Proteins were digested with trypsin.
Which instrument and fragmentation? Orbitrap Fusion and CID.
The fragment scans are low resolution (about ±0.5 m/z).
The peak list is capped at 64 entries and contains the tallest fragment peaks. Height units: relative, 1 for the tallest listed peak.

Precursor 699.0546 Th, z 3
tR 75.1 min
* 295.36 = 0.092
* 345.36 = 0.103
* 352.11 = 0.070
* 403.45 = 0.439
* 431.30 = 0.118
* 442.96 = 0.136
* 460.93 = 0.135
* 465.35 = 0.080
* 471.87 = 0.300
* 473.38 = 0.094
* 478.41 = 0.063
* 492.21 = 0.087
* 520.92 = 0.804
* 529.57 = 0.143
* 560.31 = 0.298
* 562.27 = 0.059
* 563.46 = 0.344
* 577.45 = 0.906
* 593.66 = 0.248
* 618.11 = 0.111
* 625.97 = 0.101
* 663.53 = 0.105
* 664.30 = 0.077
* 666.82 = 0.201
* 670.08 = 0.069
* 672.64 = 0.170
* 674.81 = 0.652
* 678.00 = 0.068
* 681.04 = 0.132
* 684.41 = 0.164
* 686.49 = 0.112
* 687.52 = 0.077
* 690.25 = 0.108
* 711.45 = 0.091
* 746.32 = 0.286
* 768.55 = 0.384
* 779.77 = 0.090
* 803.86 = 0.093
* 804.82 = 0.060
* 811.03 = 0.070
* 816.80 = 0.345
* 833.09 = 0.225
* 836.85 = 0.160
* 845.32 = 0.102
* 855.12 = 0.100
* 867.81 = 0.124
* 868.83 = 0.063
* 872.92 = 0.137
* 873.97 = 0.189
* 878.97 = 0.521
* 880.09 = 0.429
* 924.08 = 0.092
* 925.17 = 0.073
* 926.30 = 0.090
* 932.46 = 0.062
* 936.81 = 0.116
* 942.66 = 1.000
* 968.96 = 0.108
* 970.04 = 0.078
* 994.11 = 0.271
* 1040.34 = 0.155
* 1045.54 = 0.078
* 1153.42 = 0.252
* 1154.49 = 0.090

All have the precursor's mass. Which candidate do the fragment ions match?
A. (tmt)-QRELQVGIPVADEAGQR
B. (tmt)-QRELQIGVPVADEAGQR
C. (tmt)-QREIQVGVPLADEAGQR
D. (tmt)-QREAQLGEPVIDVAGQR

The answer is A.

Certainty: 99%
Explained peaks:
y4 431.30
b5++ 442.96
y9++ 471.87
b6++ 492.21
b7++ 520.92
y5 560.31
b8++ 577.45
b9++ 625.97
y13++ 670.08
y7 746.32
b12++ 768.55
b13++ 833.09
y8 845.32
b7 1040.34
b8 1153.42
b8 iso1 1154.49